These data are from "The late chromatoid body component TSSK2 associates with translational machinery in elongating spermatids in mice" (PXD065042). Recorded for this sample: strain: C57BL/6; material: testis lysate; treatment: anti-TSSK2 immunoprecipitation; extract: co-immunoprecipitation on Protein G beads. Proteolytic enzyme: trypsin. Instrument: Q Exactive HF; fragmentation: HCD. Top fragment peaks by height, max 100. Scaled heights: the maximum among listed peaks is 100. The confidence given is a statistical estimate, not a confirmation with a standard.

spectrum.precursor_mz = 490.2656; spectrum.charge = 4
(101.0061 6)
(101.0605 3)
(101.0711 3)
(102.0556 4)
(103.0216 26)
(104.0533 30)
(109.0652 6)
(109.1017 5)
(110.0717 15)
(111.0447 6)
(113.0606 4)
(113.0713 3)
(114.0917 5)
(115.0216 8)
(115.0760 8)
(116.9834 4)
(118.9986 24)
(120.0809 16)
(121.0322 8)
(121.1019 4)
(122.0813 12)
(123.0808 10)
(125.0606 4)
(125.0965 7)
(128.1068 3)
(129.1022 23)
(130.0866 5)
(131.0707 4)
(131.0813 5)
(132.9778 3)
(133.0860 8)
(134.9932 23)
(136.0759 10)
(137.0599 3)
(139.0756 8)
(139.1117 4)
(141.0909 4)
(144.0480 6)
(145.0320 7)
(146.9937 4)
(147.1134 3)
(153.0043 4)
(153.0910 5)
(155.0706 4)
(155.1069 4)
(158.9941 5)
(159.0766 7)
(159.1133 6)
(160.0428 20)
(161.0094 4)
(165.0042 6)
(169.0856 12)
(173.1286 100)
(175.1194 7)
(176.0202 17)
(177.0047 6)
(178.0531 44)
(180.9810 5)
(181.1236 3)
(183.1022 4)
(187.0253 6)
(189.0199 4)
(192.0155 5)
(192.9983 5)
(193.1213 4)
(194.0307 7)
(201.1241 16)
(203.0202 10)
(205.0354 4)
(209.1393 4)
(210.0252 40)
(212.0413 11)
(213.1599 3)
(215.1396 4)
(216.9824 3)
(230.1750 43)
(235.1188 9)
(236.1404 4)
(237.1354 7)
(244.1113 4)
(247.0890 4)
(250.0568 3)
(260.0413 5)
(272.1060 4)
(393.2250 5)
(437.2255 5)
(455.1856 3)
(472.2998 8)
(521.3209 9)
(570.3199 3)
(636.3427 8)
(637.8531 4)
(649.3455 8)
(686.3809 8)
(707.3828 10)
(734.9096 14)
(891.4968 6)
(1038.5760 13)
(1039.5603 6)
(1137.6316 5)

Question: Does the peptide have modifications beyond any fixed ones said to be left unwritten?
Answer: None.

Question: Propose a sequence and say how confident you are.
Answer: SLGTMPPHVFAIADKAFR
Certainty: 0.99

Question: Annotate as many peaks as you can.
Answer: {"imm M": 104.0533, "imm H": 110.0717, "imm F": 120.0809, "a2": 173.1286, "y1": 175.1194, "b2": 201.1241, "y3": 393.2250, "y4": 521.3209, "y5": 636.3427, "y11++": 637.8531, "int PPHVFA": 649.3455, "y12++": 686.3809, "y6": 707.3828, "y13++": 734.9096, "y8": 891.4968, "y9": 1038.5760, "y10": 1137.6316}

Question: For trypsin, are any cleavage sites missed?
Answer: Missed sites: 1, after K15.

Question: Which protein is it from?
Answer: Unconventional myosin-VI (Myo6, Q64331), residues 119 to 136.

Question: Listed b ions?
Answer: b2.

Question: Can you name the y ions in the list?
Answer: y1, y3, y4, y5, y6, y8, y9, y10, y11, y12 and y13.